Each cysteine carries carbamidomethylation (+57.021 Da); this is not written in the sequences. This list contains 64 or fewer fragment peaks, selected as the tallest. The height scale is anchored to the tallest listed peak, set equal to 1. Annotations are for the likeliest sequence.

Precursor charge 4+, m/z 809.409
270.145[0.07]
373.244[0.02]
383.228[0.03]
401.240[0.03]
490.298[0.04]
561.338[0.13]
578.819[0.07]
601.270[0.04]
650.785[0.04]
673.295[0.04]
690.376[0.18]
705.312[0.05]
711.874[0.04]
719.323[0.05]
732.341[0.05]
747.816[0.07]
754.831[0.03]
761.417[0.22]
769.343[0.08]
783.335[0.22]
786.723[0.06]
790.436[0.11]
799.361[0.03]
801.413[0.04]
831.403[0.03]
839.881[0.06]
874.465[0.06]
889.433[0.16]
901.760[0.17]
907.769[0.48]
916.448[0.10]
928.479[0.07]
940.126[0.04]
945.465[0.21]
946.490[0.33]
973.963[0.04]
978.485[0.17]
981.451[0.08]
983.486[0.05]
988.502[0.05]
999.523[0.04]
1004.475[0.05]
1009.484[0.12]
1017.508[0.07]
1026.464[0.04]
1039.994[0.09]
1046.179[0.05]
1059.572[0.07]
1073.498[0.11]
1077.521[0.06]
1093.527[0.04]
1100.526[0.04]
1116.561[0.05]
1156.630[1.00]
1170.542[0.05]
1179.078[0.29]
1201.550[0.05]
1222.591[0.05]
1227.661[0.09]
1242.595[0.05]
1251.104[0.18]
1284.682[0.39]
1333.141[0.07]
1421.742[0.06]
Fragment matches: {"y4": 490.298, "y5 +A": 561.338, "y6 +E": 690.376, "y7 +A": 761.417, "y9 +GQ": 946.490, "y10 +L": 1059.572, "y11 +P": 1156.630, "y11^2": 578.819, "y12 +A": 1227.661, "y13 +G": 1284.682, "y14 +H": 1421.742, "y18^2": 916.448, "y19^2 +D": 973.963, "y20^2 +A": 1009.484, "y23^2 +PNK": 1179.078, "y24^2 +S": 1222.591, "y25^2 +G": 1251.104, "y27^3 +GY": 907.769, "y28^3 +I": 945.465, "b4": 401.240, "b20^2": 1004.475, "b21^2 +A": 1039.994, "y9-H2O": 928.479, "y25-NH3^2": 1242.595, "b3-H2O": 270.145, "b4-H2O": 383.228, "a4": 373.244}
Peptide: VSTLIGYGSPNKADSHDAHGAPLGQAEATLTR (near certain, 99%)
Cleavages seen: 18 of 31; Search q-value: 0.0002; Protein match: Transketolase (PPAR00522_LOCUS13317, A0A7S0V5K1); Location: 299-330; Residues the ladder does not order: V1-L4, G6-Y7, P10-K12, S15-A18, G24-Q25, T29-R32

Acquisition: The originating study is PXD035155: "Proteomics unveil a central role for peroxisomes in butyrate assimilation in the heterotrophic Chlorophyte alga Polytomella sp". Sample organism: Polytomella sp. SAG 198.80. Sample conditions: strain: SAG 198.80; material: cells; medium: HBP medium with butyrate (1 gC/L); time: exponential growth phase. Digestion of the proteins employed trypsin. Recorded on Q Exactive HF.